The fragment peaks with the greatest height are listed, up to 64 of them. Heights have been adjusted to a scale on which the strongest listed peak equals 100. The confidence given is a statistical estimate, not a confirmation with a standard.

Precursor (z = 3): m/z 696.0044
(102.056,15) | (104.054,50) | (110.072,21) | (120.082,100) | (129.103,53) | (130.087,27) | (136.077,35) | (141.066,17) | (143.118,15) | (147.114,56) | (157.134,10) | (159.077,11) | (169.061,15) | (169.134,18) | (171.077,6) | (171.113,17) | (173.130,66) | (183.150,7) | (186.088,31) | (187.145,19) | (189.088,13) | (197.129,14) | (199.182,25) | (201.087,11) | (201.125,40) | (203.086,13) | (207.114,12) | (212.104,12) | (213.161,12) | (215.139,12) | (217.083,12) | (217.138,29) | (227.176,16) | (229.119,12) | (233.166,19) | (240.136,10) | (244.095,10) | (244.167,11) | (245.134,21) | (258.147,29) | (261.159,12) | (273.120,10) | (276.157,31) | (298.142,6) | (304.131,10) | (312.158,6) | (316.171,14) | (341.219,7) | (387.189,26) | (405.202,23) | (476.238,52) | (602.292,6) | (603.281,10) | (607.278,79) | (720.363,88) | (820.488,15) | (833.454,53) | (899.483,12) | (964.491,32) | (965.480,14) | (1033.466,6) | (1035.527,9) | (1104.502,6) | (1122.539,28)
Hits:
  ANSSFLTDGASAMLIMAEEK, 99%
Modified residues: none
Theoretical neutral mass: 2084.9758 Da
Precursor mass error: +7.4 ppm
Backbone bonds with an ion: 11 of 19
Organism: Homo sapiens
Stretches of unproven order: A1-N2, S4-S11
Annotated peaks:
102.056	immonium E
104.054	immonium M
120.082	immonium F
129.103	y_1-H2O
130.087	y_1-NH3
141.066	int(AS-H2O)
147.114	y_1
159.077	int(AS)
169.061	b_2-NH3
186.088	b_2
187.145	int(LT-CO)
189.088	int(TD-CO)
197.129	int(LT-H2O)
199.182	int(LI-CO)
201.087	int(AE)
203.086	int(AM)
215.139	int(LT)
217.083	int(TD)
217.138	int(ML-CO)
227.176	int(LI)
233.166	int(FL-CO)
244.095	int(DGA)
245.134	int(ML)
258.147	y_2-H2O
261.159	int(FL)
273.120	b_3
276.157	y_2
316.171	int(AML)
387.189	y_3-H2O
405.202	y_3
476.238	y_4
602.292	b_6-H2O
603.281	b_6-NH3
607.278	y_5
720.363	y_6
833.454	y_7
964.491	y_8
1033.466	b_11-H2O
1035.527	y_9
1104.502	b_12-H2O

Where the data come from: Species: Homo sapiens. Conditions of this sample: method: Q Exactive, LC-MS/MS. Method used for fragmentation: HCD.